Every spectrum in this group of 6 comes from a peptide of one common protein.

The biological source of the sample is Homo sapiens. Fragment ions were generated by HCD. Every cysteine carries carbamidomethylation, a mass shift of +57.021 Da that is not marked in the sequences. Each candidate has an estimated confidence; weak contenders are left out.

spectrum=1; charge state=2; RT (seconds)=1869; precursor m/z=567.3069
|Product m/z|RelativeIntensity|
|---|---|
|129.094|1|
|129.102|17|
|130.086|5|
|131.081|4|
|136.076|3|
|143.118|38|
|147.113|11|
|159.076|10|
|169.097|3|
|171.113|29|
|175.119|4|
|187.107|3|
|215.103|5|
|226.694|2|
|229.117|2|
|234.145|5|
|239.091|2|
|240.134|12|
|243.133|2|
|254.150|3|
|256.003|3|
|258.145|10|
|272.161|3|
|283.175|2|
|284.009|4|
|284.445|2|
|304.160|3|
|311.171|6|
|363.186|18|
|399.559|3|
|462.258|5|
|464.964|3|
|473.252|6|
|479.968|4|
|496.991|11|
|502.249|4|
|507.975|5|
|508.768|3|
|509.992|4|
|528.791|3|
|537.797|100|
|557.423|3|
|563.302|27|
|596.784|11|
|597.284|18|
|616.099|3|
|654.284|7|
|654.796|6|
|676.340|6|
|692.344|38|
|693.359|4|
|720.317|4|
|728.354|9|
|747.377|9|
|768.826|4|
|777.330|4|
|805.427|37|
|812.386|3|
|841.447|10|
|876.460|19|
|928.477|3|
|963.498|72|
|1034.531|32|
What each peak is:
  147.113 y1
  363.186 y3
  462.258 y4
  563.302 y5
  692.344 y6
  805.427 y7
  876.460 y8
  963.498 y9
  1034.531 y10
  171.113 b2
  258.145 b3
  129.102 y1-H2O
  130.086 y1-NH3
  473.252 y9-H2O 2+
  508.768 y10-H2O 2+
  240.134 b3-H2O
  311.171 b4-H2O
  143.118 a2
  131.081 AS-CO internal
  159.076 AS internal
  169.097 VS-H2O internal
  187.107 VS internal
  243.133 LE internal
  254.150 SAL-H2O internal
  272.161 SAL internal
Candidate: VASALETVSEK, probability 99%

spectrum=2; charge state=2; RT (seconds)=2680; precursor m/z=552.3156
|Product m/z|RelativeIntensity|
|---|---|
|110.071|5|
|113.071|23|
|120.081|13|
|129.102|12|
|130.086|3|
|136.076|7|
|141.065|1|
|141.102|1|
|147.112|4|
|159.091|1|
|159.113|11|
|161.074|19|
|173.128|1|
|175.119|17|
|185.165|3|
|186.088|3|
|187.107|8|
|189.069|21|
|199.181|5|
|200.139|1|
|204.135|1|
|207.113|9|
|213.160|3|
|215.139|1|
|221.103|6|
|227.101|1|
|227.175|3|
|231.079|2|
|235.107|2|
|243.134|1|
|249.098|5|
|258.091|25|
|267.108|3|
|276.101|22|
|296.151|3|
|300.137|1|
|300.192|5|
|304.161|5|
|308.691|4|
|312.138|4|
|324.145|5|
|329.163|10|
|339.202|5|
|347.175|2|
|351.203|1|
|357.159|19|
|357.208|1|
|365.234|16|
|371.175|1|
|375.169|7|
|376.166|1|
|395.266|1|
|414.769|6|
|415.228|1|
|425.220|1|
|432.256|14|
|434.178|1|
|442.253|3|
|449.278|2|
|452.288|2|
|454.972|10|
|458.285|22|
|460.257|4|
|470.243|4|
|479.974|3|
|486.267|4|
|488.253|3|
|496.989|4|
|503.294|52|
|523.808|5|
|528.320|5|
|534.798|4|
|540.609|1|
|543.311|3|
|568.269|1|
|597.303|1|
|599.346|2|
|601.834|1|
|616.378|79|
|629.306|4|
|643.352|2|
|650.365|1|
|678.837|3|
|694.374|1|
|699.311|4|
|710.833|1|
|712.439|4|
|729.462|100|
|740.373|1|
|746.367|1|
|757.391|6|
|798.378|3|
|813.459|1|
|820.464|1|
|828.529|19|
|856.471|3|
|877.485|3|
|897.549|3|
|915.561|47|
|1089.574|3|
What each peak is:
  175.119 y1
  304.161 y2
  432.256 y3
  503.294 y4
  616.378 y5
  308.691 y5 2+
  729.462 y6
  365.234 y6 2+
  828.529 y7
  414.769 y7 2+
  915.561 y8
  458.285 y8 2+
  523.808 y9 2+
  189.069 b2
  276.101 b3
  375.169 b4
  488.253 b5
  415.228 y3-NH3
  486.267 y4-NH3
  599.346 y5-NH3
  712.439 y6-NH3
  897.549 y8-H2O
  449.278 y8-H2O 2+
  258.091 b3-H2O
  357.159 b4-H2O
  470.243 b5-H2O
  161.074 a2
  347.175 a4
  460.257 a5
  543.311 precursor-H2O 2+
  159.113 SV-CO internal
  185.165 VL-CO internal
  187.107 SV internal
  199.181 LL-CO internal
  200.139 AK internal
  213.160 VL internal
  227.175 LL internal
  300.192 SVL internal
Candidate: GMSVLLAKER, probability 99%

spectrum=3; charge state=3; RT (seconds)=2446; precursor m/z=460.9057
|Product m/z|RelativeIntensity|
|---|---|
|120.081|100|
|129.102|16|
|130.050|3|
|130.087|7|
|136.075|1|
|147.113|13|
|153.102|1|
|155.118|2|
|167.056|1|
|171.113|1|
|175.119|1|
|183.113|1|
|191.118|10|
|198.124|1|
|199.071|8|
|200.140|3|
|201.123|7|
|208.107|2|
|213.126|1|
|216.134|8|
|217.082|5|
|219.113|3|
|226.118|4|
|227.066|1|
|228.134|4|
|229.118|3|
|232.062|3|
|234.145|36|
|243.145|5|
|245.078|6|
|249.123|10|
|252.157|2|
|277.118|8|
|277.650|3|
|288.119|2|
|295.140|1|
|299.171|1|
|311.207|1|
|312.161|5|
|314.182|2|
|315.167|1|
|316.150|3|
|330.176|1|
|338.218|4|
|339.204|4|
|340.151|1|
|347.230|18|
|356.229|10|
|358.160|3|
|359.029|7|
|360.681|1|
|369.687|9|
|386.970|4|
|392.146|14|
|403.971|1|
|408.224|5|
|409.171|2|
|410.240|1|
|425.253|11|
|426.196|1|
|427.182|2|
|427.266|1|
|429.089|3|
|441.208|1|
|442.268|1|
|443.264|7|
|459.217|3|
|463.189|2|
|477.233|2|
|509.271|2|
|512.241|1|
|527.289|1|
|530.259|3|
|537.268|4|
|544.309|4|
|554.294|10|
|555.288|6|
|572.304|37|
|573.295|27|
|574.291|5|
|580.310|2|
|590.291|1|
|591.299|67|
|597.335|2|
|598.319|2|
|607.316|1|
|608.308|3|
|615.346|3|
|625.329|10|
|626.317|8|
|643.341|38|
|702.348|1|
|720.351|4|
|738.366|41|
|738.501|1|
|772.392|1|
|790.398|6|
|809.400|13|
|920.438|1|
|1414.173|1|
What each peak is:
  147.113 y1
  234.145 y2
  347.230 y3
  591.299 y5
  738.366 y6
  369.687 y6 2+
  809.400 y7
  243.145 b2
  356.229 b3
  443.264 b4
  572.304 b5
  643.341 b6
  574.291 b10 2+
  129.102 y1-H2O
  130.087 y1-NH3
  216.134 y2-H2O
  720.351 y6-H2O
  360.681 y6-H2O 2+
  920.438 y8-H2O
  226.118 b2-NH3
  338.218 b3-H2O
  339.204 b3-NH3
  425.253 b4-H2O
  554.294 b5-H2O
  277.650 b5-H2O 2+
  625.329 b6-H2O
  626.317 b6-NH3
  772.392 b7-H2O
  544.309 a5
  615.346 a6
  183.113 IS-H2O internal
  191.118 AF-CO internal
  199.071 SE-H2O internal
  200.140 NI-CO internal
  201.123 IS internal
  217.082 SE internal
  219.113 AF internal
  227.066 ED-H2O internal
  228.134 NI internal
  229.118 DL internal
  245.078 ED internal
  249.123 FE-CO internal
  277.118 FE internal
  288.119 SEA internal
  315.167 NIS internal
  316.150 DLS internal
  340.151 EDL-H2O internal
  358.160 EDL internal
  392.146 FED internal
  120.081 F immonium
Candidate: KNISEAFEDLSK, probability 99%

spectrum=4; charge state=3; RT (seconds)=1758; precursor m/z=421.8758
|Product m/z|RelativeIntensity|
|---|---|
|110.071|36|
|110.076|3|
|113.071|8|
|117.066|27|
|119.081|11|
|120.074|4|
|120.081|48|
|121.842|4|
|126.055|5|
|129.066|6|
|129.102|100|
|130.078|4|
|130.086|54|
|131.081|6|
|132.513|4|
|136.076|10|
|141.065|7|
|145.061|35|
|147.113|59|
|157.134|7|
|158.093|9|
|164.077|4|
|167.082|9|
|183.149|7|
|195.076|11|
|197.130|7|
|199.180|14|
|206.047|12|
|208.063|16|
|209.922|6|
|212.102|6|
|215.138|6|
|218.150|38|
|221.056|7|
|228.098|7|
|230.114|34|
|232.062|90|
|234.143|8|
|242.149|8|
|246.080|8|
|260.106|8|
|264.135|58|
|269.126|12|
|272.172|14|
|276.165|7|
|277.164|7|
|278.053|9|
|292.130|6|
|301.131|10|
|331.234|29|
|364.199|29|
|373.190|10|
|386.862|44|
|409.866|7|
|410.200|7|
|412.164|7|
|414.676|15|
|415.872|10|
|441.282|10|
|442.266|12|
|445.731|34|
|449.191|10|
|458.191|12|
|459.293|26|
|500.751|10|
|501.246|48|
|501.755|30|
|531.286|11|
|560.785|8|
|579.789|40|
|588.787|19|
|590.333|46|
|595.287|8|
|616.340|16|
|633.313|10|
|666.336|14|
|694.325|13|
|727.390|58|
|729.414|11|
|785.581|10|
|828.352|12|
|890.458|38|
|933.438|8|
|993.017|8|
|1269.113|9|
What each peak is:
  147.113 y1
  218.150 y2
  331.234 y3
  459.293 y4
  590.333 y5
  727.390 y6
  364.199 y6 2+
  890.458 y7
  445.731 y7 2+
  145.061 b2
  129.102 y1-H2O
  130.086 y1-NH3
  441.282 y4-H2O
  442.266 y4-NH3
  501.246 y8-NH3 2+
  579.789 y10-H2O 2+
  228.098 b3-H2O
  458.191 b8-H2O 2+
  117.066 a2
  415.872 precursor-H2O 3+
  212.102 TQ-H2O internal
  230.114 TQ internal
  242.149 QL internal
  260.106 MQ internal
  264.135 QY-CO internal
  292.130 QY internal
  301.131 YH internal
  373.190 MQL internal
  110.071 H immonium
  136.076 Y immonium
Candidate: SGTQYHMQLAK, probability 99%

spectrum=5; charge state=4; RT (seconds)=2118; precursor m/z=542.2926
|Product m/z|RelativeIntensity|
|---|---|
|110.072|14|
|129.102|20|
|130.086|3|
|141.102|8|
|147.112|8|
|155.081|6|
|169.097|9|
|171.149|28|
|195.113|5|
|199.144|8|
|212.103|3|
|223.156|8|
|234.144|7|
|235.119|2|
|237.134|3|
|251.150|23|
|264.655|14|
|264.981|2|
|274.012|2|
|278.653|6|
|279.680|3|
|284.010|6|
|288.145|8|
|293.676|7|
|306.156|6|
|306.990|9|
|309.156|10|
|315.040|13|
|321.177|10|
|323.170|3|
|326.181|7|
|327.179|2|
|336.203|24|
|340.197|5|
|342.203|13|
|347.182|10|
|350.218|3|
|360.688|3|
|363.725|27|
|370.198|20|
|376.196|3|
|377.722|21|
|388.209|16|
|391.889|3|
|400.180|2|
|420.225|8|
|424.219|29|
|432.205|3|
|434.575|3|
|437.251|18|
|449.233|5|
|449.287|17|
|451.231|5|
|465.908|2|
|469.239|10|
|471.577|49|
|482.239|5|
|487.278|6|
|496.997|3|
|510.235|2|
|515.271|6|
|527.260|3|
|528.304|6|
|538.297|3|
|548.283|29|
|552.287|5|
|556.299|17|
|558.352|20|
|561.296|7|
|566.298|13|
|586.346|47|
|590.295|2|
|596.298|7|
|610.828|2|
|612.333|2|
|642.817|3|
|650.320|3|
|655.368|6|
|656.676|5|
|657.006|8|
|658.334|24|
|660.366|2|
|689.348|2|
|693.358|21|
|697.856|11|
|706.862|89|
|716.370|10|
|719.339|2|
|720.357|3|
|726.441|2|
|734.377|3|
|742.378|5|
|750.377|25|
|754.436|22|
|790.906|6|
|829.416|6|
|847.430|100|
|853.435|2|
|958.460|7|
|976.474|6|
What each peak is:
  147.112 y1
  234.144 y2
  321.177 y3
  449.233 y4
  596.298 y5
  693.358 y6
  347.182 y6 2+
  750.377 y7
  847.430 y8
  424.219 y8 2+
  976.474 y9
  658.334 y12 2+
  706.862 y13 2+
  471.577 y13 3+
  742.378 y14 2+
  790.906 y15 2+
  656.676 y18 3+
  199.144 b2
  336.203 b3
  449.287 b4
  586.346 b5
  293.676 b5 2+
  342.203 b6 2+
  754.436 b7
  377.722 b7 2+
  660.366 b12 2+
  129.102 y1-H2O
  130.086 y1-NH3
  432.205 y4-NH3
  829.416 y8-H2O
  958.460 y9-H2O
  697.856 y13-H2O 2+
  171.149 a2
  558.352 a5
  726.441 a7
  141.102 PA-CO internal
  155.081 PG internal
  169.097 PA internal
  195.113 PP internal
  212.103 PN internal
  223.156 HL-CO internal
  235.119 HP internal
  237.134 VH internal
  251.150 HL internal
  306.156 HPA internal
  309.156 PPN internal
  340.197 PNK internal
  350.218 VHL internal
  388.209 HLH internal
  437.251 PPNK internal
  469.239 PNKE internal
  487.278 VHLH internal
  527.260 PGPFQ internal
  110.072 H immonium
  657.006 y18 3+ M+1
Candidate: VVHLHPAPPNKEPGPFQSSK, probability 99%

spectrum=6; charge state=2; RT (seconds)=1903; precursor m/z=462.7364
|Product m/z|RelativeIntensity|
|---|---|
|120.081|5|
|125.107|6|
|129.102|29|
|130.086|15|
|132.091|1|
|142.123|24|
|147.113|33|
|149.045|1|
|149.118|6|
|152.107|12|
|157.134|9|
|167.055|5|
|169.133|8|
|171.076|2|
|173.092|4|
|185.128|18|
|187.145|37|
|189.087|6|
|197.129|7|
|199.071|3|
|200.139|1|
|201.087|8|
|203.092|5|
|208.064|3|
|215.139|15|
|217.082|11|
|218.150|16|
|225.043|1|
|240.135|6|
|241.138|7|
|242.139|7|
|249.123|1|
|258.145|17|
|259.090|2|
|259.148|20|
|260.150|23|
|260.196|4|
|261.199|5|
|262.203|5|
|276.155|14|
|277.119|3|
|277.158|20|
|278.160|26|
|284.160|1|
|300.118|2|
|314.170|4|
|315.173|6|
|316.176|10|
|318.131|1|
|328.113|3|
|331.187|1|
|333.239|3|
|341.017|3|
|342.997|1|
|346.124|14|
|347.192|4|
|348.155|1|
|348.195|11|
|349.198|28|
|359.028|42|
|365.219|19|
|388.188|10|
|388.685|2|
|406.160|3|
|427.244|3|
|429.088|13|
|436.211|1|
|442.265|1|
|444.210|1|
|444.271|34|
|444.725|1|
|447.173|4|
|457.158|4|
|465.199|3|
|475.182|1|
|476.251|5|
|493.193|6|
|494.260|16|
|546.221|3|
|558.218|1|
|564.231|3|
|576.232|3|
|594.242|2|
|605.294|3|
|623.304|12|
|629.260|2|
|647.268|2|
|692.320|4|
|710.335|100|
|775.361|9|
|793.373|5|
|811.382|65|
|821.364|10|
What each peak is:
  147.113 y1
  218.150 y2
  365.219 y3
  494.260 y4
  623.304 y5
  710.335 y6
  811.382 y7
  215.139 b2
  129.102 y1-H2O
  130.086 y1-NH3
  200.139 y2-H2O
  348.195 y3-NH3
  476.251 y4-H2O
  605.294 y5-H2O
  692.320 y6-H2O
  793.373 y7-H2O
  197.129 b2-H2O
  284.160 b3-H2O
  187.145 a2
  300.118 TSE-H2O internal
  318.131 TSE internal
  328.113 SEE-H2O internal
  346.124 SEE internal
  348.155 EFA internal
  406.160 EEF internal
  447.173 TSEE internal
  493.193 SEEF internal
  120.081 F immonium
Candidate: LTSEEFAK, probability 99%

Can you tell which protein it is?
Vacuolar protein-sorting-associated protein 36 (VPS36, Q86VN1).

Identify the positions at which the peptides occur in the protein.
VVHLHPAPPNKEPGPFQSSK (83-102), KNISEAFEDLSK (172-183), SGTQYHMQLAK (237-247), VASALETVSEK (324-334), LTSEEFAK (337-344), GMSVLLAKER (347-356).

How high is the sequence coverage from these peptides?
Of the 386 residues in the protein, the peptides cover 72, or 19%.